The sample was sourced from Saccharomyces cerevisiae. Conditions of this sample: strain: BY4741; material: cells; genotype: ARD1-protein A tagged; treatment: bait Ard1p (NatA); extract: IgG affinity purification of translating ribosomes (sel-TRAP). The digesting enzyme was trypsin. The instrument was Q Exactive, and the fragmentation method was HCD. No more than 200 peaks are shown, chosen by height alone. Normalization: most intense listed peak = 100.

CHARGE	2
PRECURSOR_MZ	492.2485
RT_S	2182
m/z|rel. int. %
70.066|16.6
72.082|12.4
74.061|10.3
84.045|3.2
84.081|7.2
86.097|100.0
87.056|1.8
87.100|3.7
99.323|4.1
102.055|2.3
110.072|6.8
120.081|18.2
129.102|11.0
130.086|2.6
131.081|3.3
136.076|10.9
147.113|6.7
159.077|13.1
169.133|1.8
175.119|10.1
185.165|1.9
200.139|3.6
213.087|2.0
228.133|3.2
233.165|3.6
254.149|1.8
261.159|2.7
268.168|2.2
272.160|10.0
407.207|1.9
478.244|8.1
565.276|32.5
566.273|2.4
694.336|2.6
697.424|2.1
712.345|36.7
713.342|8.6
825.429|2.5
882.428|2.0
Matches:
1. TGLFSATMR	highly likely
Modified residues: none
Share of listed intensity explained: 72%
Bonds covered: 6 of 8
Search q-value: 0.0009
Protein: ATP-dependent rRNA helicase SPB4 (SPB4, P25808)
Residues: 199-207
Species: Saccharomyces cerevisiae
Observed mass: 982.482 Da
Fragment annotation: 74.061 a1, 86.097 imm. L/I, 87.100 imm. L/I iso1, 120.081 imm. F, 131.081 a2, 159.077 b2, 175.119 y1, 233.165 internal-LF-CO, 254.149 b3-H2O, 261.159 internal-LF, 272.160 b3, 407.207 y3, 478.244 y4, 565.276 y5, 694.336 y6-H2O, 712.345 y6, 713.342 y6 iso1, 825.429 y7